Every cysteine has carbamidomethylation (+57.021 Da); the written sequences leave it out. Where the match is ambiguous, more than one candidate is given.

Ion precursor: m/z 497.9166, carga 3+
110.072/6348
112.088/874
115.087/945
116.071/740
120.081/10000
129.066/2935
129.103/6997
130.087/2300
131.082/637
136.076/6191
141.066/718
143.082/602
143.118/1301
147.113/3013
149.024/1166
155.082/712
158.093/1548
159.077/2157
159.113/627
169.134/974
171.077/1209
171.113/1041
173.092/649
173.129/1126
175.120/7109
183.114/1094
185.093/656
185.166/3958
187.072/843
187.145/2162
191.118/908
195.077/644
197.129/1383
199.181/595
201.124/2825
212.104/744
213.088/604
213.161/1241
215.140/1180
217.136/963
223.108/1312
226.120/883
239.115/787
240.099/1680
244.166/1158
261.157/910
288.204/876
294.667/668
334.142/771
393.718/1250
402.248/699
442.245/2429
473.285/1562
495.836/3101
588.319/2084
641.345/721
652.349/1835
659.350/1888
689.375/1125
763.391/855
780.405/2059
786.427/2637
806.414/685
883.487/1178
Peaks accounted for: y1 = 175.12; y2 = 288.20; y4 2+ = 294.67; y5 = 689.38; y6 = 786.43; y6 2+ = 393.72; y7 = 883.49; y7 2+ = 442.25; y1-NH3 = 158.09; b2-H2O = 240.10; Imm-H = 110.07; Imm-R-NH3 = 112.09; Imm-Y = 136.08
Possible identities:
1. EQTSYPPTHYIR 99%
Formula: C67H98N18O21 | Theoretical neutral mass: 1490.7154 Da | Matched intensity: 30% | Backbone bonds with an ion: 6 of 11 | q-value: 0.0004 | Precursor neutral mass: 1490.728 Da

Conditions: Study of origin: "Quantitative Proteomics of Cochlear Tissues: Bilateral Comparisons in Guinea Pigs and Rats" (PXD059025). The study's record names Rattus norvegicus and Cavia porcellus. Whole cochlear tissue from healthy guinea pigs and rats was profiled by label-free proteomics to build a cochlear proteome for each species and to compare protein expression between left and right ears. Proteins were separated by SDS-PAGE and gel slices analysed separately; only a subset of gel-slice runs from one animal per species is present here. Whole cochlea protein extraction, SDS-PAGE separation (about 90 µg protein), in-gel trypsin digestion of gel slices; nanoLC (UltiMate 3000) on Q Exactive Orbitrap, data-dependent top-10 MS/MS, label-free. Digestion of the proteins employed trypsin. The fragmentation method was HCD, and the measurements were made on Q Exactive.